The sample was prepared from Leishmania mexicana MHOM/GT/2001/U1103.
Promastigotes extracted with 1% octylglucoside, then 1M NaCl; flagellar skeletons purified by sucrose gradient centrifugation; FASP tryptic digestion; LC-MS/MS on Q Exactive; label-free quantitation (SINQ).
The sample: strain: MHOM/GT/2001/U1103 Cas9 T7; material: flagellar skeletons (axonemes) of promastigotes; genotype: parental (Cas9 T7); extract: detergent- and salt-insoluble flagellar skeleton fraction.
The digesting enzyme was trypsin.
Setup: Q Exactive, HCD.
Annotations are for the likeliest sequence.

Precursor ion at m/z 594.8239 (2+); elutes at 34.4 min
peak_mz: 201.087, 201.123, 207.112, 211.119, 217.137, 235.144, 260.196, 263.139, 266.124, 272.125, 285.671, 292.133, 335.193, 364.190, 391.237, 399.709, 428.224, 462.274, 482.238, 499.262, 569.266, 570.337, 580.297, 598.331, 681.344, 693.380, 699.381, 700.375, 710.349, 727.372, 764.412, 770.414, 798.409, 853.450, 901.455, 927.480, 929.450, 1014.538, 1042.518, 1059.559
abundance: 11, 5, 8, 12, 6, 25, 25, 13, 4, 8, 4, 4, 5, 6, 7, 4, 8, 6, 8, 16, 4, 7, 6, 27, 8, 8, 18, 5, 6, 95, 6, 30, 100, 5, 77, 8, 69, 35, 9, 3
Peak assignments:
260.196 y2 +LK
391.237 y3 +M
462.274 y4 +A
428.224 b4
499.262 b5 +A
598.331 b6 +V
727.372 b7 +E
364.190 b7++
798.409 b8 +A
399.709 b8++
929.450 b9 +M
211.119 b2-NH3
482.238 b5-NH3
710.349 b7-NH3
570.337 a6
699.381 a7
770.414 a8
901.455 a9
201.087 internal AE
272.125 internal AEA
Leading candidate: ARAEAVEAMLK (prob. 99%)
Mods: none | Calculated mass: 1187.6332 Da | Error: +0.0 ppm | Explained intensity: 76% | Bond coverage: 6 of 10